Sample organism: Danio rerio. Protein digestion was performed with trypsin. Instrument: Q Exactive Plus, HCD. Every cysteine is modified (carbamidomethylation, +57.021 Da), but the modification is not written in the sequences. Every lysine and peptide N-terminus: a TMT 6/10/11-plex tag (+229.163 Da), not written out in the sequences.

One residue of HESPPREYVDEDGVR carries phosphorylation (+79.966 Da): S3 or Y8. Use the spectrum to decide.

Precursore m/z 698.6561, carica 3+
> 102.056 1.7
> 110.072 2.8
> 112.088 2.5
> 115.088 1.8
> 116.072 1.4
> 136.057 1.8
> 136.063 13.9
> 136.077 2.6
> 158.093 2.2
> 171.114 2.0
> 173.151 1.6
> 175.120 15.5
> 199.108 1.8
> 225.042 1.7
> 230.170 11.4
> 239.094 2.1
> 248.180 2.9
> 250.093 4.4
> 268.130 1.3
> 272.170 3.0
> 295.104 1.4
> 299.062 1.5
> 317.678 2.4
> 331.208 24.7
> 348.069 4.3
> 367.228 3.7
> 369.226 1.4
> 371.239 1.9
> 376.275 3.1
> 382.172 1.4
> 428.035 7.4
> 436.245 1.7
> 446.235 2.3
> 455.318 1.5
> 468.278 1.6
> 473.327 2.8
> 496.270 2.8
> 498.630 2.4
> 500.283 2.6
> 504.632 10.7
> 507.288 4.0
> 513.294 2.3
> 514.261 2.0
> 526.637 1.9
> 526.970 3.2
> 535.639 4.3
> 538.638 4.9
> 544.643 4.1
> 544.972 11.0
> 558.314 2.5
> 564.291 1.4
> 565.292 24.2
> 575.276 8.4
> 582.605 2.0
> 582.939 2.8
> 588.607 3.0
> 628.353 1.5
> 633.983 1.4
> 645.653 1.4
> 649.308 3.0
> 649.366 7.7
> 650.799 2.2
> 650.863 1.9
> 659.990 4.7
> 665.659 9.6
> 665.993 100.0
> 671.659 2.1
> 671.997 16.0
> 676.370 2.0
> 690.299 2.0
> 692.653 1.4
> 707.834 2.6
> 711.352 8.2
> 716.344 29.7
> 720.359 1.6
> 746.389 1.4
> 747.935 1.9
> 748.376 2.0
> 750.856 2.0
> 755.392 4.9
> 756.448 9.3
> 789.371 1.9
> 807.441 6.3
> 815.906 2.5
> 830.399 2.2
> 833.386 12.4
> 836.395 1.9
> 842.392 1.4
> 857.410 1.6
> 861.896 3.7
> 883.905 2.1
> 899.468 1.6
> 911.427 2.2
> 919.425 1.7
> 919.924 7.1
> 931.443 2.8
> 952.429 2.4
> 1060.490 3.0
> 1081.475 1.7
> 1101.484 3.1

So it is S3: HES(ph)PPREYVDEDGVR. Putting the modification on S3 matches y12++ at 716.344, y8 at 952.429 and y9 at 1081.475; putting it on Y8 does not.

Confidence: 0.99
Fragment assignments: 102.056: immonium E, 110.072: immonium H, 112.088: immonium R-NH3, 136.077: immonium Y, 158.093: y1-NH3, 175.120: y1, 230.170: tag ion, 331.208: y3, 367.228: b1, 446.235: y4, 468.278: a2, 496.270: b2, 565.292: b3-H3PO4, 575.276: y5, 665.993: p-H3PO4+++, 690.299: y6, 692.653: p-H2O+++, 707.834: y12-NH3++, 711.352: b10-H3PO4++, 716.344: y12++, 750.856: y13-H3PO4++, 789.371: y7, 833.386: b12-H3PO4++, 861.896: b13-H3PO4++, 911.427: b14-H3PO4++, 952.429: y8, 1081.475: y9